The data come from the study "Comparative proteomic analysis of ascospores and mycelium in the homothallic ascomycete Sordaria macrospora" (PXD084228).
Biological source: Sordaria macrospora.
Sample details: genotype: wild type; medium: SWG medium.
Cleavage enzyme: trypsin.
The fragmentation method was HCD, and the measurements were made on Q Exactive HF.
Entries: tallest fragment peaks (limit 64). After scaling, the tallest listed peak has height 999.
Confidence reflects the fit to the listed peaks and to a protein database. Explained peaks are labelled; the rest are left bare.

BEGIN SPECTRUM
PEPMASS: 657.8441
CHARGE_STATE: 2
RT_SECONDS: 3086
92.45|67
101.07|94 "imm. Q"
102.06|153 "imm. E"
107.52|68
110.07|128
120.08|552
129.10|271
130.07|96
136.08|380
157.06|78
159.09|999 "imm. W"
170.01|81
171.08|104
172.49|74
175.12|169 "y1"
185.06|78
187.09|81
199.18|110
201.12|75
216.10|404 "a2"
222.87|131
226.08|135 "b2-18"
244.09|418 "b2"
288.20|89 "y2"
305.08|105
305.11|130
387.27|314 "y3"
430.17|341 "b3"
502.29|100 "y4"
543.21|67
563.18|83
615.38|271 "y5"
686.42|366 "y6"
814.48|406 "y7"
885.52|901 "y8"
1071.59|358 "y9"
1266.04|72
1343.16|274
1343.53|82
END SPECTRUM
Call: NEWAQAIDVIR
Conf.: confident, 99%
Alternative assignments: none found
Mods: none
Elemental formula: C58H91N17O18
Precursor mass error: +0.6 ppm
Precursor neutral mass: 1313.674 Da
Residues whose order the peaks leave open: N1-E2